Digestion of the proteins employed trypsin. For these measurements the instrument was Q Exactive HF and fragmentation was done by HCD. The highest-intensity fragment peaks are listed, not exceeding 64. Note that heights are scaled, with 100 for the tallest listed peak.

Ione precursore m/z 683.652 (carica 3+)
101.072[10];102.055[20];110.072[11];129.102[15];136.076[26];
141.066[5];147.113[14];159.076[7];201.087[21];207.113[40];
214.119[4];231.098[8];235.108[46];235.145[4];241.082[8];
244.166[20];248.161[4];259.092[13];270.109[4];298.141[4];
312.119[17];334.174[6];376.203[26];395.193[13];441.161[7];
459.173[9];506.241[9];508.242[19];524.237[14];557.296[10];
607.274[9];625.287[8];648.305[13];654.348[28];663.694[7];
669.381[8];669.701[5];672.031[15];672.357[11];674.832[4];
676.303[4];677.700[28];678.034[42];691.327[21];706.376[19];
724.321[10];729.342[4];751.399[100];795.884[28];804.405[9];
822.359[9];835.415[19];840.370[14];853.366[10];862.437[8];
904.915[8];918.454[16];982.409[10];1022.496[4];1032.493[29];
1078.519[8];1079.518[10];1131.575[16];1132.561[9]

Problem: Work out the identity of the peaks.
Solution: 101.072 [immonium Q] | 102.055 [a1] | 129.102 [y1-H2O] | 147.113 [y1] | 231.098 [a2] | 241.082 [b2-H2O] | 244.166 [y2] | 259.092 [b2] | 298.141 [int(AEP)] | 312.119 [b3-H2O] | 376.203 [y7^2+] | 395.193 [int(AEPP)] | 441.161 [b4-H2O] | 459.173 [b4] | 508.242 [int(PPPSE)] | 524.237 [int(PPAEE)] | 557.296 [y5] | 625.287 [int(PPAEET)] | 654.348 [y6] | 724.321 [b7] | 751.399 [y7] | 795.884 [y15^2+] | 853.366 [b8] | 862.437 [y8-NH3] | 982.409 [b9]

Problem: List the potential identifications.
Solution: EEAEPPAEETSQPPPSEPK - high, 99%

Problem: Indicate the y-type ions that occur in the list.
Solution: y1, y2, y5, y6, y7 and y15.

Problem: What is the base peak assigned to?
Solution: Peak at m/z 751.399, assigned y7: the last 7 residues (PPPSEPK), charge 1+.

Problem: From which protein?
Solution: Hypoxia up-regulated protein 1 (Hyou1, Q9JKR6), residues 624 to 642.

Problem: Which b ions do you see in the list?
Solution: b2, b4, b7, b8 and b9.